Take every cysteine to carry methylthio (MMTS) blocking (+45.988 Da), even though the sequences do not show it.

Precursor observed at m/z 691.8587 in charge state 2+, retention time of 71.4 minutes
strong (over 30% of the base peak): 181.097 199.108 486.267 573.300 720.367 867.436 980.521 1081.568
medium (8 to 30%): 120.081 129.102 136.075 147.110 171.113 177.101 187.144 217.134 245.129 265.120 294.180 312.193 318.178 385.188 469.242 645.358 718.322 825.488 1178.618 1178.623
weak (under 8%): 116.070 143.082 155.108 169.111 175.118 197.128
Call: GFPTIFFSPAGNK [0.99]
Monoisotopic mass: 1381.7030 Da; Mass error: -0.1 ppm; Intensity explained: 79%; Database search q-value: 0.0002
Identified fragments: 120.081 immonium F, 129.102 y1-H2O, 171.113 PT-CO internal, 177.101 a2, 181.097 PT-H2O internal, 199.108 PT internal, 217.134 FP-CO internal, 245.129 FP internal, 294.180 PTI-H2O internal, 312.193 PTI internal, 318.178 y3, 385.188 b4-H2O, 469.242 y5-NH3, 486.267 y5, 573.300 y6, 720.367 y7, 867.436 y8, 980.521 y9, 1081.568 y10, 1178.618 y11

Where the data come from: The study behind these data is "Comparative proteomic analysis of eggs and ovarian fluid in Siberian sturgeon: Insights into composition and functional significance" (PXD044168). Biological source: Acipenser baerii. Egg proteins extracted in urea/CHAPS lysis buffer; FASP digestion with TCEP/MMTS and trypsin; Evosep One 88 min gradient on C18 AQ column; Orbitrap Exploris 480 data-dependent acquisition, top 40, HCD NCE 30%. Proteins were digested with trypsin. The peptides were measured on Orbitrap Exploris 480.